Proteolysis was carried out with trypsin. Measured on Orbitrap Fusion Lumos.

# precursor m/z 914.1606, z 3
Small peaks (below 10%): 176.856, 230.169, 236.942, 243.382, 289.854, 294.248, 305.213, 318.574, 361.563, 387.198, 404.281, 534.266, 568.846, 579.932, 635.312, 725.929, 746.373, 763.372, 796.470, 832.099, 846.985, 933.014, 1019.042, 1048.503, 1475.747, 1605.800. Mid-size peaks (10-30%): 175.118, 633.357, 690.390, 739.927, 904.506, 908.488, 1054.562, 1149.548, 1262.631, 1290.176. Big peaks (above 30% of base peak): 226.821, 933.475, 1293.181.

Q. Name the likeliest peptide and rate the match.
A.
1. [TMTpro]-VNDAK[TMTpro]ENVLTDGIQTFPDR (almost certain, 99%)

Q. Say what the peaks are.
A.
ion	m/z
y1	175.118
y3	387.198
y4	534.266
y5	635.312
y6	763.372
y8	933.475
y9	1048.503
y10	1149.548
y11	1262.631
y13	1475.747
y15++	1019.042
y16++	1054.562
b1	404.281
b3	633.357
b5++	568.846
b7++	690.390
b8++	739.927
b9++	796.470
b10++	846.985
b11++	904.506
b12++	933.014
prec-NH3+++	908.488
cleaved tag	305.213

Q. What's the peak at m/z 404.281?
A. The peak at m/z 404.281 is the ion b1, which here means the first residue (V), charge 1+.

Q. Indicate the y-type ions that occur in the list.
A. y1, y3, y4, y5, y6, y8, y9, y10, y11, y13, y15 and y16.

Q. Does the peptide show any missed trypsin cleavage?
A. Yes, 1; the enzyme did not cut after K5.

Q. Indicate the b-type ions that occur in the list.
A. b1, b3, b5, b7, b8, b9, b10, b11 and b12.